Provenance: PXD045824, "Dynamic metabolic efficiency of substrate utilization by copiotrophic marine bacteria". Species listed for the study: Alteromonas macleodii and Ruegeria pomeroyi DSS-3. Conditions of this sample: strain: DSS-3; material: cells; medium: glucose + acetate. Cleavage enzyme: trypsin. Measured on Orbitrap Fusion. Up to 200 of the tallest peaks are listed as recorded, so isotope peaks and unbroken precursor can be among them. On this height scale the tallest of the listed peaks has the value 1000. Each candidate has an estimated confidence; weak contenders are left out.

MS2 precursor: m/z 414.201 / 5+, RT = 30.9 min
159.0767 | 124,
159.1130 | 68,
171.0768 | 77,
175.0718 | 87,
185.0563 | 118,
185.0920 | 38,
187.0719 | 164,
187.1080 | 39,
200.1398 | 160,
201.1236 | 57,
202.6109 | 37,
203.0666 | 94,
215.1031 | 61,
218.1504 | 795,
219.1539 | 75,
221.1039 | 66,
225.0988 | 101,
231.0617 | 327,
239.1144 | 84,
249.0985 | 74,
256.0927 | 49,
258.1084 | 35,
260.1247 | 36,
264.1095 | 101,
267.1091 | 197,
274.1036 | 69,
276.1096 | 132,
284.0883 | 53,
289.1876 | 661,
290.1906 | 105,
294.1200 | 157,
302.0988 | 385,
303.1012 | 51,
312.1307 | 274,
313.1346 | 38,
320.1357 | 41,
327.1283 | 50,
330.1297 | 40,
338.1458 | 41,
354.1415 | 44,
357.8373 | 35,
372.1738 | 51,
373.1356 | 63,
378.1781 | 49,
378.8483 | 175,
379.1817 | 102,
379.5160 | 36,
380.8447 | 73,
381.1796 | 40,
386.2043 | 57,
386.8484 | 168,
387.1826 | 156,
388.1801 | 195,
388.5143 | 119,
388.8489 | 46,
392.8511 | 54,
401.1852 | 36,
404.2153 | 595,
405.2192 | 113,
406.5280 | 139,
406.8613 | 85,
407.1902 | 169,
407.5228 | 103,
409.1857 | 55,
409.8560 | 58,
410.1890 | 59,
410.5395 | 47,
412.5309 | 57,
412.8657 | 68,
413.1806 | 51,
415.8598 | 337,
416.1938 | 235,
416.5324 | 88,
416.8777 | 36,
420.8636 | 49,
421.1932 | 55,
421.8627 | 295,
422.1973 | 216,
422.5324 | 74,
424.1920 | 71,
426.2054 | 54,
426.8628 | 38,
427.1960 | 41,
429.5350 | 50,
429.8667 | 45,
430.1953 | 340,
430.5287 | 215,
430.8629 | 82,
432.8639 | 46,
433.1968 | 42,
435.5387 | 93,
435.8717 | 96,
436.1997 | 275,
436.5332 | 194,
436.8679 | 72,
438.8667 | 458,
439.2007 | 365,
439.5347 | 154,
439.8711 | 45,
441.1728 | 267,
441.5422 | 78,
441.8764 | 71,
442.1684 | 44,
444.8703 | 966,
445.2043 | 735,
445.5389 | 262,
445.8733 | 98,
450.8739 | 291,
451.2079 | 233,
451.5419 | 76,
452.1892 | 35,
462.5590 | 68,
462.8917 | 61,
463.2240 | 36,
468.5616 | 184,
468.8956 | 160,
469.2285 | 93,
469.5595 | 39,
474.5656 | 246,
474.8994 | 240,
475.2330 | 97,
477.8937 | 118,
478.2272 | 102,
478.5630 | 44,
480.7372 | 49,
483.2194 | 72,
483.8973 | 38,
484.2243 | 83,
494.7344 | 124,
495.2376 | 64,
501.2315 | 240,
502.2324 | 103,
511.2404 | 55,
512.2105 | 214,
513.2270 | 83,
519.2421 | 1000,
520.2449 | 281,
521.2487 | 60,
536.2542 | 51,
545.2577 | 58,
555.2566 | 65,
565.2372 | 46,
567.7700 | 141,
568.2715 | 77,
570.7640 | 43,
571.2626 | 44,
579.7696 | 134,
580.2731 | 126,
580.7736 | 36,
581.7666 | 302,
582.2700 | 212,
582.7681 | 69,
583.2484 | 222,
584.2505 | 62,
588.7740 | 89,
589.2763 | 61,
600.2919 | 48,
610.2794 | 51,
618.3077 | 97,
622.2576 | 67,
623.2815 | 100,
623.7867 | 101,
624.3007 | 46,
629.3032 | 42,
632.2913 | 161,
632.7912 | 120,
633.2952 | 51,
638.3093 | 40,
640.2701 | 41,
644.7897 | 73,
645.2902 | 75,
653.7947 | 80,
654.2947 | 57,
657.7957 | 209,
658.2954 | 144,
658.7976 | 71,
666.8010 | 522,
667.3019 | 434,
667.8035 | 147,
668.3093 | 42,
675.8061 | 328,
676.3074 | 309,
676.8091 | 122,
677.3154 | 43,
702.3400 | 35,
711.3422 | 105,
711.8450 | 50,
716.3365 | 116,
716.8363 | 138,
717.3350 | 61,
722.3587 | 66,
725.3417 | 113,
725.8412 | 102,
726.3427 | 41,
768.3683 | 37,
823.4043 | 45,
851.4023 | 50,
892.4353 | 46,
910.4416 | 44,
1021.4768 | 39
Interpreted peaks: 519.2421 is y5, 218.1504 is y2, 289.1876 is y3, 404.2153 is y4, 666.8010 is b13-H2O^2+, 667.3019 is b13-H2O^2+ M+1, 302.0988 is int. DDA, 675.8061 is b13^2+, 231.0617 is int. DD, 676.3074 is b13^2+ M+1, 581.7666 is b11^2+, 421.8627 is b12^3+, 450.8739 is b13^3+, 520.2449 is y5 M+1, 312.1307 is b3, 441.1728 is b4, 501.2315 is y5-H2O, 451.2079 is b13^3+ M+1, 583.2484 is b6, 422.1973 is b12^3+ M+1, 512.2105 is b5, 582.2700 is b11^2+ M+1, 267.1091 is int. HE, 388.1801 is b11^3+, 187.0719 is int. DA, 632.2913 is b12^2+, 200.1398 is y2-H2O, 294.1200 is b3-H2O, 667.8035 is b13-H2O^2+ M+2, 716.8363 is b14-H2O^2+ M+1, 159.0767 is int. DA-CO, 676.8091 is b13^2+ M+2, 632.7912 is b12^2+ M+1, 388.5143 is b11^3+ M+1, 716.3365 is b14-H2O^2+, 405.2192 is y4 M+1, 725.3417 is b14^2+, 711.3422 is b7, 290.1906 is y3 M+1, 502.2324 is y5-H2O M+1, 725.8412 is b14^2+ M+1, 225.0988 is int. SH, 623.7867 is b12-H2O^2+ M+1, 623.2815 is b12-H2O^2+, 618.3077 is y6, 203.0666 is int. DD-CO, 175.0718 is b2, 239.1144 is int. HT, 451.5419 is b13^3+ M+2, 219.1539 is y2 M+1, 422.5324 is b12^3+ M+2, 249.0985 is int. HE-H2O, 582.7681 is b11^2+ M+2, 159.1130 is int. SV-CO, 221.1039 is int. HT-H2O, 555.2566 is b16^3+, 373.1356 is int. DDAA, 584.2505 is b6 M+1, 215.1031 is int. VD, 717.3350 is b14-H2O^2+ M+2, 521.2487 is y5 M+2, 386.2043 is y4-H2O, 201.1236 is y2-NH3, 409.1857 is int. HEAA, 413.1806 is a4, 633.2952 is b12^2+ M+2, 303.1012 is int. DDA M+1, 565.2372 is b6-H2O, 388.8489 is b11^3+ M+2, 354.1415 is int. SHE, 677.3154 is b13^2+ M+3, 668.3093 is b13-H2O^2+ M+3, 320.1357 is int. HEA-H2O, 726.3427 is b14^2+ M+2, 338.1458 is int. HEA, 330.1297 is int. VDD, 187.1080 is int. SV, 313.1346 is b3 M+1, 483.8973 is b14^3+, 202.6109 is y4^2+, 768.3683 is b8, 260.1247 is y5^2+, 258.1084 is int. QE, 452.1892 is int. GQEH
Assignment: SSHEAAKGQEHTSVVDDAAK
Probability: 0.99
Molecular formula: C84H135N27O34; Explained intensity: 52%; From protein: ATP synthase epsilon chain (atpC, Q5LNP2); Taxon: Ruegeria pomeroyi; Neutral mass: 2065.969 Da; Order not fixed by the main ion series: Q9-H11, A19-K20